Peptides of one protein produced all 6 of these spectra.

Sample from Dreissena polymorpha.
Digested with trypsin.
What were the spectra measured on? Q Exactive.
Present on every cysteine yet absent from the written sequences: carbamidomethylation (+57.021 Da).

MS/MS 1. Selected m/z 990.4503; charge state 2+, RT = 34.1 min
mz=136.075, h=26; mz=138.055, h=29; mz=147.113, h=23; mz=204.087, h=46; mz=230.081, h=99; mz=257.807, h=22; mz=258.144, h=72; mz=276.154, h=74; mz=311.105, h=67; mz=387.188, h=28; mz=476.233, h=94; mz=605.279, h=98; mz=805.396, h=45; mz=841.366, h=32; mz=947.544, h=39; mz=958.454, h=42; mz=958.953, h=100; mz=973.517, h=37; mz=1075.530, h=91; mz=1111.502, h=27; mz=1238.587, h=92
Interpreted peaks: 147.113 y1 +K | 276.154 y2 +E | 476.233 y4 +AE | 605.279 y5 +E | 805.396 y7 +TV | 1075.530 y10 +GNV | 1238.587 y11 +Y | 311.105 b2 +YM(+15.99) | 258.144 y2-H2O | 387.188 y3-H2O | 1111.502 b10-CH4SO | 958.454 prec-CH4SO(2+) | 136.075 immonium Y
Proposed peptide: YM(+15.99)TSDKYGNVTVEAEEK (confident, 99%)

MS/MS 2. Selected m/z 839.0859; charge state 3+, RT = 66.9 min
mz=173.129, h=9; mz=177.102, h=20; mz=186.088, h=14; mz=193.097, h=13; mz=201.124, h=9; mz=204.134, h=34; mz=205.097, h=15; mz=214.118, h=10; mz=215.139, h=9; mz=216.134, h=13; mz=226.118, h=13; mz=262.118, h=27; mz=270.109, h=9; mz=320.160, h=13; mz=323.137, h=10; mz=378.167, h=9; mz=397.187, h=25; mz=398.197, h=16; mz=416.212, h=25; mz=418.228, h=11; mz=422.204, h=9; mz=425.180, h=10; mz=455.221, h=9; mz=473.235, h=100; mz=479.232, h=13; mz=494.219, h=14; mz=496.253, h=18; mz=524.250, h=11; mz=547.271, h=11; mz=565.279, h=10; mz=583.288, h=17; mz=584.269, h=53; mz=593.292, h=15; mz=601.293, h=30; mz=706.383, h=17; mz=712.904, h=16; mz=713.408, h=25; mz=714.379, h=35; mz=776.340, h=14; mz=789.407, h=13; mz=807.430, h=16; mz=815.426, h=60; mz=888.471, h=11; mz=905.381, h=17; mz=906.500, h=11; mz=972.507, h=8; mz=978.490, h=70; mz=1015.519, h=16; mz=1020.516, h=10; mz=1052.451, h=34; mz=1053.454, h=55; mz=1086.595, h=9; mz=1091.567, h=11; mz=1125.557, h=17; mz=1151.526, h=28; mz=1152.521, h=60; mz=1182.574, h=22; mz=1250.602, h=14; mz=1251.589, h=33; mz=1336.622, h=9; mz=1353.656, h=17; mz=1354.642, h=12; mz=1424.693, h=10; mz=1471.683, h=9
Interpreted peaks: 204.134 y2 +GK | 416.212 y4 +PD | 473.235 y5 +G | 601.293 y6 +Q | 714.379 y7 +I | 815.426 y8 +T | 978.490 y9 +Y | 1125.557 y10 +F | 1182.574 y11 +G | 1353.656 y13 +GN | 1424.693 y14 +A | 216.134 b2 +SK | 494.219 b4 +YD | 593.292 b5 +V | 706.383 b6 +L | 807.430 b7 +T | 906.500 b8 +V | 1020.516 b9 +N | 1091.567 b10 +A | 398.197 y4-H2O | 455.221 y5-H2O | 583.288 y6-H2O | 584.269 y6-NH3 | 1336.622 y13-NH3 | 789.407 b7-H2O | 888.471 b8-H2O | 173.129 int. TV-CO | 186.088 int. NA | 201.124 int. TV | 214.118 int. VN | 215.139 int. LT | 270.109 int. GPD | 378.167 int. YDV
Proposed peptide: SKYDVLTVNAAGNGFYTIQGPDGK (confident, 99%)
Probably co-isolated: GFGYVVFENDEAAEK (2+), giving 205.097 b2 | 262.118 b3 | 418.228 y4 | 425.180 b4 | 524.250 b5 | 547.271 y5 | 776.340 y7 | 905.381 y8 | 1052.451 y9 | 1151.526 y10

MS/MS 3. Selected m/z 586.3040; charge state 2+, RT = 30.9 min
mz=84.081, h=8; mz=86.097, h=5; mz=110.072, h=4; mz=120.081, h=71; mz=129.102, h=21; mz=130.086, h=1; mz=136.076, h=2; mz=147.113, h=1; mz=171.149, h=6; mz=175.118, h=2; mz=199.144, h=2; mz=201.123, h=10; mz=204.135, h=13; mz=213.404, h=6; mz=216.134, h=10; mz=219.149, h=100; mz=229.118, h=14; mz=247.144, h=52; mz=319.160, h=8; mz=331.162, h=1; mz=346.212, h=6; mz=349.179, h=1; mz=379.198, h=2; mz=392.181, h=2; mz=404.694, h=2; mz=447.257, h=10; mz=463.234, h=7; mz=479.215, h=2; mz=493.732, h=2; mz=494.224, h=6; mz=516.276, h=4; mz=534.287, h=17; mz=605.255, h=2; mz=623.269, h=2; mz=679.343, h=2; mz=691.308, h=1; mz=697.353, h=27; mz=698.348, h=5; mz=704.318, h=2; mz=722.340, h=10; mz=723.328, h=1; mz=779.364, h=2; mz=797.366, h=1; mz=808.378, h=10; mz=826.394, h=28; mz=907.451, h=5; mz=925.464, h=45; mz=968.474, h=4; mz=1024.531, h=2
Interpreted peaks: 147.113 y1 +K | 204.135 y2 +G | 319.160 y3 +D | 447.257 y4 +K | 534.287 y5 +S | 697.353 y6 +Y | 349.179 y6(2+) | 826.394 y7 +E | 925.464 y8 +V | 463.234 y8(2+) | 1024.531 y9 +V | 247.144 b2 +FV | 346.212 b3 +V | 968.474 b8 | 129.102 y1-H2O | 130.086 y1-NH3 | 516.276 y5-H2O | 679.343 y6-H2O | 808.378 y7-H2O | 404.694 y7-H2O(2+) | 907.451 y8-H2O | 219.149 a2 | 171.149 int. VV-CO | 199.144 int. VV | 201.123 int. VE-CO | 216.134 int. SK | 229.118 int. VE | 331.162 int. SKD | 379.198 int. YSK | 392.181 int. VEY | 479.215 int. VEYS | 494.224 int. YSKD | 84.081 immonium K-NH3 | 120.081 immonium F | 136.076 immonium Y
Proposed peptide: FVVEYSKDGK (confident, 99%)

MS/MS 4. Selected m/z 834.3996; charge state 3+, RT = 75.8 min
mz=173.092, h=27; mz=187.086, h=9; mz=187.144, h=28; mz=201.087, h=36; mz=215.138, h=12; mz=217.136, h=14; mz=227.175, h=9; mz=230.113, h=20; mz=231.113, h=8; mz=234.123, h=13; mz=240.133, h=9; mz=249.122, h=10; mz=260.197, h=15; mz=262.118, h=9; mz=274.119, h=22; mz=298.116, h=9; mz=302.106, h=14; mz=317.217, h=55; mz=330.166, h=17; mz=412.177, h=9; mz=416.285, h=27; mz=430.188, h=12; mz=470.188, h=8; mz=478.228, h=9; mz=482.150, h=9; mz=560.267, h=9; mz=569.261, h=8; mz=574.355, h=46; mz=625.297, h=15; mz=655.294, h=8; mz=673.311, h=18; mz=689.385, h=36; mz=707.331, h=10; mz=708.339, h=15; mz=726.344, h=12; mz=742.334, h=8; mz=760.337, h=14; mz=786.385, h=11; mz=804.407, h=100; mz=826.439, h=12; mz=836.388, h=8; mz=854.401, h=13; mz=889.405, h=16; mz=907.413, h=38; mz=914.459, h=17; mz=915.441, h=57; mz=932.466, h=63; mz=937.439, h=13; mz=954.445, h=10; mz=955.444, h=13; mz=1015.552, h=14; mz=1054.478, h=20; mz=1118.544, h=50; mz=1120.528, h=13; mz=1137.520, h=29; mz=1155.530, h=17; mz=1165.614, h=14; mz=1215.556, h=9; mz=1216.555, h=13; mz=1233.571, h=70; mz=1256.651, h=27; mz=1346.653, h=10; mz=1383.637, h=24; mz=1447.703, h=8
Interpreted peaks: 260.197 y2 +IK | 317.217 y3 +G | 416.285 y4 +V | 574.355 y6 +GT | 689.385 y7 +D | 804.407 y8 +D | 932.466 y9 +Q | 1118.544 y10 +W | 1233.571 y11 +D | 1346.653 y12 +I | 1447.703 y13 +T | 201.087 b2 +AE | 430.188 b4 +TQ | 673.311 b6 +KD | 760.337 b7 +S | 907.413 b8 +F | 1054.478 b9 +F | 1155.530 b10 +T | 1383.637 b12 +ID | 914.459 y9-H2O | 915.441 y9-NH3 | 1216.555 y11-NH3 | 412.177 b4-H2O | 742.334 b7-H2O | 889.405 b8-H2O | 1137.520 b10-H2O | 569.261 b10-H2O(2+) | 173.092 a2 | 187.144 int. TI-CO | 215.138 int. TI | 230.113 int. TQ | 231.113 int. FT-H2O | 249.122 int. FT | 330.166 int. TID | 478.228 int. KDSF
Proposed peptide: AETQKDSFFTIDWQDDGTVGIK (confident, 99%)

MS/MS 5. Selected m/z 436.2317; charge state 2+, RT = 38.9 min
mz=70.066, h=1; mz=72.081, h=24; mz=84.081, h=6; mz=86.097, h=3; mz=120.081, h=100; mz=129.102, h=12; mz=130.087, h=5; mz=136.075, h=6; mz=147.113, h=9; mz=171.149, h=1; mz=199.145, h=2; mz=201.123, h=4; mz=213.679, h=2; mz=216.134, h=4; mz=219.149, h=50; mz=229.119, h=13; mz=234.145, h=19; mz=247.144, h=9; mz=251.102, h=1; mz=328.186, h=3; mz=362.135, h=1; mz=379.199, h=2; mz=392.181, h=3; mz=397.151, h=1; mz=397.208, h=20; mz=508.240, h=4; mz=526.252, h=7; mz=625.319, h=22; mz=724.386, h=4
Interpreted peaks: 147.113 y1 +K | 234.145 y2 +S | 397.208 y3 +Y | 526.252 y4 +E | 625.319 y5 +V | 724.386 y6 +V | 247.144 b2 +FV | 129.102 y1-H2O | 130.087 y1-NH3 | 216.134 y2-H2O | 379.199 y3-H2O | 508.240 y4-H2O | 219.149 a2 | 171.149 int. VV-CO | 199.145 int. VV | 201.123 int. VE-CO | 229.119 int. VE | 251.102 int. YS | 328.186 int. VVE | 392.181 int. VEY | 72.081 immonium V | 84.081 immonium K-NH3 | 120.081 immonium F | 136.075 immonium Y
Proposed peptide: FVVEYSK (confident, 99%)

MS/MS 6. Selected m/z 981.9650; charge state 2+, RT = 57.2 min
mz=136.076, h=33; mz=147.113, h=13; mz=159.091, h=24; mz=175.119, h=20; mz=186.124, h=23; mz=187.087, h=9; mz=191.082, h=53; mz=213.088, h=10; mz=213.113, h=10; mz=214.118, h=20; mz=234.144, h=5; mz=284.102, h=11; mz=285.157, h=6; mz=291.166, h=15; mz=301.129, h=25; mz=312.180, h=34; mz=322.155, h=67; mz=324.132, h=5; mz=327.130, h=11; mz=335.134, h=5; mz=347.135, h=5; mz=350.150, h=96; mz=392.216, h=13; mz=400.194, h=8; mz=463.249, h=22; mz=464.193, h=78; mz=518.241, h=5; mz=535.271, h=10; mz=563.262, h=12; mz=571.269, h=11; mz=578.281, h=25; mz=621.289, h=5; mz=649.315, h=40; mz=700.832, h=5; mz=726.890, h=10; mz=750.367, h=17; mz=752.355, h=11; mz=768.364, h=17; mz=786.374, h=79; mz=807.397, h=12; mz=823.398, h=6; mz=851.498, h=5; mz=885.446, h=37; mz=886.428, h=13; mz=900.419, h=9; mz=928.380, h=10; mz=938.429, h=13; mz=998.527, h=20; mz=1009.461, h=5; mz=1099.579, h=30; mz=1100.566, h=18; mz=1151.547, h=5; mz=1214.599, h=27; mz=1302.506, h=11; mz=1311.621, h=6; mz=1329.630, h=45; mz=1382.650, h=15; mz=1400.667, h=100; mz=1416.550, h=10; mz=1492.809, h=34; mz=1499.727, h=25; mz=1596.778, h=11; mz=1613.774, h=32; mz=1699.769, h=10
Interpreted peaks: 147.113 y1 +K | 234.144 y2 +S | 291.166 y3 +G | 392.216 y4 +T | 463.249 y5 +A | 578.281 y6 +D | 649.315 y7 +A | 786.374 y8 +H | 885.446 y9 +V | 998.527 y10 +L | 1099.579 y11 +T | 1214.599 y12 +D | 1329.630 y13 +D | 1400.667 y14 +A | 700.832 y14(2+) | 1499.727 y15 +V | 750.367 y15(2+) | 1613.774 y16 +N | 807.397 y16(2+) | 900.419 y17(2+) +W | 350.150 b2 +YW | 464.193 b3 +N | 563.262 b4 +V | 768.364 y8-H2O | 1311.621 y13-H2O | 1382.650 y14-H2O | 1596.778 y16-NH3 | 322.155 a2 | 535.271 a4 | 186.124 int. NV-CO | 214.118 int. NV | 285.157 int. NVA | 301.129 int. WN | 324.132 int. HAD | 136.076 immonium Y | 159.091 immonium W
Proposed peptide: YWNVADDTLVHADATGSK (confident, 99%)

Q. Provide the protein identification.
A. Fascin (DPMN_023724, A0A9D4LMM8).

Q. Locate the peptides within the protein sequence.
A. YMTSDKYGNVTVEAEEK (70-86), FVVEYSK (92-98), FVVEYSKDGK (92-101), AETQKDSFFTIDWQDDGTVGIK (329-350), SKYDVLTVNAAGNGFYTIQGPDGK (409-432), YWNVADDTLVHADATGSK (433-450).

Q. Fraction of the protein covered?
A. 91 out of 494 residues (18%).